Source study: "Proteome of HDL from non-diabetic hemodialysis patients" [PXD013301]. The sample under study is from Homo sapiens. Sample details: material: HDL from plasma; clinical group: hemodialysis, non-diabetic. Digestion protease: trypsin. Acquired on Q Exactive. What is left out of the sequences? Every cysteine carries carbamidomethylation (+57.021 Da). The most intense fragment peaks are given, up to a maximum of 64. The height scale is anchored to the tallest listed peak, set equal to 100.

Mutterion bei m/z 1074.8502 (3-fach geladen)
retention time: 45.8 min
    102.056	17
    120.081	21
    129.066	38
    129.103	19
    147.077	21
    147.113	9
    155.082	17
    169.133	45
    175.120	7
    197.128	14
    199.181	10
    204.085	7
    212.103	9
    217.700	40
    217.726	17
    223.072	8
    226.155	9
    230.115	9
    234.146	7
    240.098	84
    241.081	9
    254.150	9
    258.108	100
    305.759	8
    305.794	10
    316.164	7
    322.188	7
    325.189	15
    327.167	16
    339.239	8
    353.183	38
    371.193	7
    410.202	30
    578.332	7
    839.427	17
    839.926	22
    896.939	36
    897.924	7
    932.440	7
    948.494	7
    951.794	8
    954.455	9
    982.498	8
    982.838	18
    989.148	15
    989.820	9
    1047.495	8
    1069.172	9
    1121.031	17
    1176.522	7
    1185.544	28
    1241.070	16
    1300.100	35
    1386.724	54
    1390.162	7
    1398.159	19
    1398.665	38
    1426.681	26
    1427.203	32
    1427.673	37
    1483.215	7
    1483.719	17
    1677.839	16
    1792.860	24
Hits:
- EQLGPVTQEFWDN[+0.9840]LEKETEGLRQEMSK, probability 98%
Formula: C139H216N36O50S
Theoretical neutral mass: 3221.5187 Da
Mass error: +3.1 ppm
Share of listed intensity explained: 65%
Protein match: Apolipoprotein A-I (APOA1, P02647)
Neutral mass: 3221.529 Da
Identified fragments: 147.113 is y(1) +K, 234.146 is y(2) +S, 948.494 is y(8), 1677.839 is y(14), 839.427 is y(14)++, 1792.860 is y(15) +N[+0.9840], 896.939 is y(15)++, 954.455 is y(16)++ +D, 1047.495 is y(17)++ +W, 1121.031 is y(18)++ +F, 1185.544 is y(19)++ +E, 1300.100 is y(21)++ +TQ, 1398.159 is y(23)++ +PV, 1426.681 is y(24)++ +G, 1483.215 is y(25)++ +L, 989.148 is y(25)+++, 258.108 is b(2) +EQ, 371.193 is b(3) +L, 982.498 is b(9), 129.103 is y(1)-H2O, 1241.070 is y(20)-NH3++, 240.098 is b(2)-H2O, 241.081 is b(2)-NH3, 353.183 is b(3)-H2O, 410.202 is b(4)-H2O, 102.056 is a(1), 230.115 is a(2), 1069.172 is prec-NH3+++, 155.082 is int GP, 169.133 is int PV-CO, 197.128 is int PV, 254.150 is int GPV, 120.081 is imm(F), 839.926 is y(14)++ 13C, 1398.665 is y(23)++ 13C, 1483.719 is y(25)++ 13C